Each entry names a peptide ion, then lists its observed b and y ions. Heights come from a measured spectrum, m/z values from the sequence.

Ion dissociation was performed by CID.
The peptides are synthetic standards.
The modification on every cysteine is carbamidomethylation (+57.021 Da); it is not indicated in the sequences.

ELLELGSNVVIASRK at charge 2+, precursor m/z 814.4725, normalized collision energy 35
243.134 = 7 = b2
303.214 = 4 = y2
356.218 = 11 = b3
386.756 = 3 = y7^2
390.246 = 7 = y3
461.283 = 32 = y4
485.261 = 14 = b4
487.293 = 11 = y9^2
572.346 = 23 = y11^2
574.367 = 37 = y5
598.345 = 9 = b5
655.366 = 8 = b6
673.436 = 31 = y6
693.409 = 41 = y13^2
741.420 = 9 = b14^2
742.398 = 11 = b7
772.504 = 14 = y7
856.441 = 2 = b8
886.547 = 10 = y8
955.509 = 8 = b9
973.579 = 21 = y9
1030.600 = 100 = y10
1054.578 = 10 = b10
1143.684 = 43 = y11
1167.662 = 12 = b11
1238.699 = 2 = b12
1272.727 = 16 = y12
1325.731 = 2 = b13
1385.811 = 3 = y13
1481.832 = 16 = b14
1498.895 = 1 = y14

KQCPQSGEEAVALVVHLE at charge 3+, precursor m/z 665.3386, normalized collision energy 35
209.099 = 1 = b3^2
249.140 = 1 = y4^2
257.161 = 1 = b2
261.145 = 12 = y2
298.674 = 1 = y5^2
321.655 = 1 = b5^2
355.216 = 1 = y6^2
365.171 = 1 = b6^2
390.734 = 1 = y7^2
398.203 = 21 = y3
417.191 = 8 = b3
440.269 = 2 = y8^2
458.203 = 1 = b8^2
475.787 = 1 = y9^2
497.272 = 38 = y4
514.244 = 3 = b4
522.724 = 3 = b9^2
540.308 = 4 = y10^2
558.243 = 18 = b10^2
596.340 = 45 = y5
604.830 = 1 = y11^2
607.777 = 54 = b11^2
633.340 = 5 = y12^2
642.303 = 5 = b5
643.296 = 64 = b12^2
676.856 = 1 = y13^2
699.838 = 67 = b13^2
709.424 = 39 = y6
729.335 = 2 = b6
740.886 = 10 = y14^2
749.372 = 74 = b14^2
780.461 = 41 = y7
786.356 = 1 = b7
789.412 = 5 = y15^2
798.906 = 60 = b15^2
867.436 = 100 = b16^2
869.427 = 3 = y16^2
879.530 = 11 = y8
915.399 = 4 = b8
923.978 = 57 = b17^2
933.457 = 6 = y17^2
950.567 = 3 = y9
1044.442 = 2 = b9
1079.609 = 1 = y10
1115.479 = 3 = b10
1214.547 = 1 = b11
1285.584 = 1 = b12
1352.706 = 1 = y13

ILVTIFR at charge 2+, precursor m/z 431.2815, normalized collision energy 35
175.119 = 1 = y1
227.175 = 43 = b2
318.197 = 3 = y5^2
322.187 = 5 = y2
326.244 = 11 = b3
374.739 = 1 = y6^2
435.271 = 1 = y3
536.319 = 27 = y4
540.376 = 2 = b5
635.388 = 100 = y5
687.444 = 1 = b6
748.472 = 4 = y6

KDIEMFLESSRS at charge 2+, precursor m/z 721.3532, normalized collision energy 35
244.129 = 14 = b2
262.151 = 3 = y2
349.183 = 11 = y3
357.213 = 10 = b3
413.209 = 1 = y7^2
436.215 = 48 = y4
439.228 = 1 = b7^2
486.256 = 14 = b4
543.250 = 1 = y9^2
547.265 = 7 = b9^2
565.258 = 53 = y5
590.781 = 21 = b10^2
617.296 = 27 = b5
657.306 = 4 = y11^2
668.832 = 99 = b11^2
678.342 = 76 = y6
764.365 = 23 = b6
825.410 = 100 = y7
877.449 = 26 = b7
956.451 = 94 = y8
1006.491 = 29 = b8
1085.493 = 57 = y9
1093.523 = 7 = b9
1180.555 = 6 = b10
1198.577 = 48 = y10
1313.604 = 70 = y11

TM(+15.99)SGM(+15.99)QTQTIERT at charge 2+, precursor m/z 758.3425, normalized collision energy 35
249.090 = 14 = b2
276.167 = 24 = y2
336.122 = 6 = b3
374.203 = 1 = y6^2
393.144 = 4 = b4
405.209 = 71 = y3
518.293 = 52 = y4
540.179 = 10 = b5
562.274 = 2 = y9^2
590.785 = 2 = y10^2
619.341 = 92 = y5
634.301 = 15 = y11^2
668.238 = 20 = b6
698.813 = 91 = b12^2
707.819 = 34 = y12^2
747.400 = 39 = y6
769.286 = 4 = b7
848.447 = 58 = y7
897.344 = 26 = b8
976.506 = 46 = y8
998.392 = 12 = b9
1111.476 = 27 = b10
1123.541 = 13 = y9
1180.563 = 34 = y10
1240.518 = 17 = b11
1267.595 = 100 = y11
1396.620 = 1 = b12
1414.630 = 1 = y12

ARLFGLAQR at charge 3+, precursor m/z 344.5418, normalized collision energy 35
152.092 = 1 = y2^2
171.118 = 3 = b3^2
175.119 = 7 = y1
187.611 = 25 = y3^2
228.146 = 4 = b2
244.153 = 12 = y4^2
244.653 = 4 = b4^2
272.664 = 7 = y5^2
273.163 = 6 = b5^2
303.178 = 29 = y2
329.705 = 81 = b6^2
365.224 = 32 = b7^2
374.215 = 100 = y3
402.740 = 7 = y7^2
429.253 = 5 = b8^2
480.791 = 1 = y8^2
487.299 = 12 = y4
488.298 = 11 = b4
544.320 = 5 = y5
545.319 = 23 = b5
658.404 = 17 = b6
729.441 = 1 = b7

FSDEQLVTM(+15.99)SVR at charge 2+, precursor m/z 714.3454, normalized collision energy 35
235.108 = 1 = b2
274.187 = 4 = y2
350.135 = 4 = b3
361.219 = 18 = y3
411.231 = 1 = y7^2
475.260 = 1 = y8^2
479.177 = 8 = b4
508.255 = 16 = y4
539.782 = 1 = y9^2
597.295 = 4 = y10^2
607.236 = 15 = b5
609.302 = 100 = y5
640.811 = 2 = y11^2
708.371 = 29 = y6
720.320 = 3 = b6
819.388 = 39 = b7
821.455 = 37 = y7
920.436 = 6 = b8
949.514 = 22 = y8
1067.471 = 12 = b9
1078.556 = 6 = y9
1154.503 = 5 = b10
1193.583 = 6 = y10
1253.572 = 6 = b11
1280.615 = 1 = y11

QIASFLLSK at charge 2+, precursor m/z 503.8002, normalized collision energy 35
147.113 = 6 = y1
234.145 = 46 = y2
242.150 = 21 = b2
304.194 = 5 = y5^2
313.187 = 5 = b3
347.229 = 55 = y3
383.229 = 91 = y7^2
400.219 = 2 = b4
439.771 = 16 = y8^2
460.313 = 83 = y4
547.287 = 1 = b5
607.381 = 100 = y5
660.372 = 2 = b6
694.413 = 63 = y6
765.451 = 73 = y7
773.456 = 4 = b7
860.488 = 7 = b8
878.535 = 8 = y8

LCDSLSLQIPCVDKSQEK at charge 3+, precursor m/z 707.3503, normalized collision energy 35
246.127 = 1 = y4^2
274.122 = 5 = b2
276.155 = 1 = y2
310.174 = 1 = y5^2
367.688 = 1 = y6^2
389.149 = 2 = b3
417.222 = 1 = y7^2
476.181 = 1 = b4
491.246 = 1 = y4
497.237 = 1 = y8^2
545.763 = 13 = y9^2
589.265 = 4 = b5
602.306 = 4 = y10^2
619.341 = 2 = y5
666.335 = 7 = y11^2
676.297 = 3 = b6
722.877 = 7 = y12^2
734.368 = 1 = y6
766.393 = 31 = y13^2
789.381 = 1 = b7
822.935 = 11 = y14^2
833.436 = 1 = y7
866.451 = 17 = y15^2
917.440 = 2 = b8
922.948 = 1 = b16^2
923.964 = 100 = y16^2
993.467 = 1 = y8
1003.980 = 17 = y17^2
1030.524 = 2 = b9
1090.520 = 6 = y9
1127.577 = 1 = b10
1203.604 = 1 = y10
1331.662 = 1 = y11
1501.703 = 1 = b13

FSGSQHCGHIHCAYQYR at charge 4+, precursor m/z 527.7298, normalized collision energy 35
175.119 = 1 = y1
235.108 = 22 = b2
292.129 = 1 = b3
315.156 = 1 = y4^2
322.643 = 2 = b6^2
333.148 = 1 = y7^3
333.468 = 1 = b9^3
338.182 = 3 = y2
350.674 = 1 = y5^2
370.843 = 1 = y8^3
371.163 = 1 = b10^3
379.161 = 1 = b4
402.658 = 2 = b7^2
416.529 = 1 = y9^3
416.849 = 5 = b11^3
430.690 = 13 = y6^2
431.169 = 13 = b8^2
435.537 = 3 = y10^3
466.241 = 9 = y3
470.193 = 12 = b12^3
493.872 = 14 = b13^3
499.219 = 12 = y7^2
499.698 = 12 = b9^2
534.566 = 4 = y12^3
555.761 = 6 = y8^2
556.241 = 6 = b10^2
590.912 = 2 = b15^3
606.263 = 18 = y14^3
624.770 = 15 = b11^2
629.304 = 16 = y4
644.279 = 2 = b6
645.267 = 2 = b16^3
652.801 = 12 = y10^2
654.281 = 100 = y16^3
700.341 = 6 = y5
704.785 = 4 = b12^2
732.817 = 13 = y11^2
740.304 = 6 = b13^2
801.346 = 9 = y12^2
804.309 = 1 = b7
821.836 = 1 = b14^2
860.372 = 7 = y6
861.331 = 3 = b8
865.375 = 1 = y13^2
885.865 = 1 = b15^2
937.402 = 1 = y15^2
997.431 = 2 = y7
998.390 = 1 = b9
1110.515 = 1 = y8
1111.474 = 1 = b10
1248.533 = 1 = b11
1464.626 = 1 = y11

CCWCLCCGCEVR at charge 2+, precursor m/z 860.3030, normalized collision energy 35
274.187 = 5 = y2
321.069 = 14 = b2
403.230 = 6 = y3
470.675 = 1 = y7^2
507.148 = 18 = b3
527.217 = 1 = y8^2
563.261 = 8 = y4
607.233 = 1 = y9^2
620.282 = 34 = y5
667.179 = 12 = b4
700.272 = 8 = y10^2
780.263 = 68 = b5
780.288 = 68 = y11^2
780.313 = 68 = y6
940.293 = 100 = b6
940.343 = 100 = y7
1053.427 = 49 = y8
1100.324 = 10 = b7
1157.345 = 4 = b8
1213.458 = 52 = y9
1317.376 = 8 = b9
1399.537 = 34 = y10
1446.419 = 6 = b10
1545.487 = 12 = b11
1559.568 = 1 = y11